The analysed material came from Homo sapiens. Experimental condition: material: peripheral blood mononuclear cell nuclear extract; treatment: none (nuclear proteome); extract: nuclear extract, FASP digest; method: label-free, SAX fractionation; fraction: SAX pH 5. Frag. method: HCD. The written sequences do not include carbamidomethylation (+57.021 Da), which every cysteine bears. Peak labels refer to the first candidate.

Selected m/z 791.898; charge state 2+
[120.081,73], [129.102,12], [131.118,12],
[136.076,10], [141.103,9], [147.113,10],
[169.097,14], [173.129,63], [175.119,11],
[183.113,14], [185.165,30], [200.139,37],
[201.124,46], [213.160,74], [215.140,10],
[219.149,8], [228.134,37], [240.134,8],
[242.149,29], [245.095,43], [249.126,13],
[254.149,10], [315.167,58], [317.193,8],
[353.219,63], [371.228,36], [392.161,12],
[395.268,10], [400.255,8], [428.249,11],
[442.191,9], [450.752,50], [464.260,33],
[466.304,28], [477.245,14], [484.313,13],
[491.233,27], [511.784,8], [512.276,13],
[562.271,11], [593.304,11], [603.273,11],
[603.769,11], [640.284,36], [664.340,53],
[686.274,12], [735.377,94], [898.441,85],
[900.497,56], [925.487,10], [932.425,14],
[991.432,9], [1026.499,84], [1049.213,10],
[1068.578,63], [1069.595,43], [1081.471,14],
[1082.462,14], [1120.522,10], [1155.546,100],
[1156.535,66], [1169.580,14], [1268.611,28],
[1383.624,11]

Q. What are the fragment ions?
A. y1 +R = 175.119 | y3 +AA = 317.193 | y4 +F = 464.260 | y5 +E = 593.304 | y6 +A = 664.340 | y7 +A = 735.377 | y8 +Y = 898.441 | y9 +Q = 1026.499 | y10 +E = 1155.546 | b2 +SL = 201.124 | b3 +N = 315.167 | b4 +L = 428.249 | b2-H2O = 183.113 | a2 = 173.129 | a4 = 400.255 | LN-CO internal = 200.139 | LN internal = 228.134 | F immonium = 120.081 | Y immonium = 136.076

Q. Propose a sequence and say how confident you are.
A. SLNLEQYAAEFAAR - confident

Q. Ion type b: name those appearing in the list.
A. b2, b3 and b4.

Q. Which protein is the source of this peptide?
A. Sterile alpha motif domain-containing protein 14 (SAMD14, Q8IZD0), residues 337 to 350.